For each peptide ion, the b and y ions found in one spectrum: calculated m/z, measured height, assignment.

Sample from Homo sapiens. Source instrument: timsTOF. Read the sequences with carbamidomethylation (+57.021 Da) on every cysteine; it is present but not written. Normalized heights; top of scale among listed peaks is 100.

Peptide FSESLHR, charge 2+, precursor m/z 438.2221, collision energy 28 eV
```text
* 235.108;42 b2
* 312.178;69 y2
* 364.150;71 b3
* 425.262;62 y3
* 451.182;57 b4
* 512.294;100 y4
* 564.266;21 b5
* 641.337;64 y5
* 701.325;35 b6
* 728.369;83 y6
```

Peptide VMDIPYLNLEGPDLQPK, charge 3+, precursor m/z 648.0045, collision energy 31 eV
```text
* 346.143;72 b3
* 377.708;42 y7++
* 485.308;42 y4
* 600.335;56 y5
* 697.388;44 y6
* 719.343;94 b6
* 742.393;81 y13++
* 754.409;37 y7
* 883.452;55 y8
* 996.536;100 y9
```

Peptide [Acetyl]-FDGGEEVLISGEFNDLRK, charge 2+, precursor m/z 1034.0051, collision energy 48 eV
```text
* 531.325;30 y4
* 548.199;100 b5
* 677.241;28 b6
* 776.310;43 b7
* 792.436;34 y6
* 889.394;57 b8
* 978.500;42 y8
* 1002.478;84 b9
* 1065.532;28 y9
* 1089.510;46 b10
* 1275.574;89 b12
* 1291.700;48 y11
* 1390.769;22 y12
```

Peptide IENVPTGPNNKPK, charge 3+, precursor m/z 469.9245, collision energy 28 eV
```text
* 243.134;27 b2
* 244.166;41 y2
* 349.203;55 y6++
* 357.177;64 b3
* 372.261;39 y3
* 377.714;89 y7++
* 428.238;27 y8++
* 456.245;40 b4
* 476.764;100 y9++
* 526.298;50 y10++
* 600.346;31 y5
* 631.330;89 b12++
* 647.841;100 y12++
* 697.399;73 y6
* 711.367;34 b7
* 754.421;48 y7
* 808.420;33 b8
* 855.468;38 y8
* 952.521;89 y9
* 1051.589;23 y10
```